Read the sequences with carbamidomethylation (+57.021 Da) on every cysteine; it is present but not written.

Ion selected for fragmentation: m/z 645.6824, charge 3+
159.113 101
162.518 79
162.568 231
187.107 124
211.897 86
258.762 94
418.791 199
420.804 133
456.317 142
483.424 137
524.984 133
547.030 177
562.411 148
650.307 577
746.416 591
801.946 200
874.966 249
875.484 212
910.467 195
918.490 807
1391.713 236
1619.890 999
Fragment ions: 456.317 (y4) | 746.416 (y12 2+) | 1619.890 (y13) | 874.966 (y14 2+) | 918.490 (y15 2+) | 187.107 (b2) | 159.113 (a2)
Likeliest peptide: VSEQTYQLSRWTPLVK (prob. 0.90)
Modified residues: none | Molecular formula: C88H139N23O26 | Precursor error: -0.4 ppm | Backbone bonds with an ion: 5 of 15 | Measured neutral mass: 1934.025 Da

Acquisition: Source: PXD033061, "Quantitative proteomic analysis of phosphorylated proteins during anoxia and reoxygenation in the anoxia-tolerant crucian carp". Material from Carassius carassius was analysed. The proteins had been digested by trypsin. Measured on Q Exactive.